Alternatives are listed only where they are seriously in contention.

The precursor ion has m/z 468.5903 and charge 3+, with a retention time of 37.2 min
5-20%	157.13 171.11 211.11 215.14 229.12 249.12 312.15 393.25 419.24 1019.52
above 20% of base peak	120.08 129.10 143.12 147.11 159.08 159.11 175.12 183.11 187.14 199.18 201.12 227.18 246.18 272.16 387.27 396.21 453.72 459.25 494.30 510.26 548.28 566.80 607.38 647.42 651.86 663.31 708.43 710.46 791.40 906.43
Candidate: TGILIDKDEFPR
Assignment confidence: firm, 99%
PTMs: none
Precursor error: +2.4 ppm
Share of listed intensity explained: 36%
Protein: Acetyl-CoA acetyltransferase (PSYICH_LOCUS11984, A0A9P0D4J6)
Protein's organism: Psylliodes chrysocephalus
Observed mass: 1402.749 Da
Residues whose order the peaks leave open: none
What each peak is: 566.80 -> b10^2 | 510.26 -> y8^2 | 906.43 -> y7 | 120.08 -> imm(F) | 453.72 -> y7^2 | 663.31 -> y5 | 272.16 -> b3 | 159.08 -> b2 | 651.86 -> y11^2 | 175.12 -> y1 | 548.28 -> y4 | 396.21 -> y6^2 | 791.40 -> y6 | 419.24 -> y3 | 1019.52 -> y8

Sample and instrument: Taxonomy: Psylliodes chrysocephalus. Recorded for this sample: material: whole body, adult females (pool of 4). Proteins were digested with trypsin. Spectra were acquired by HCD fragmentation; the instrument was Q Exactive.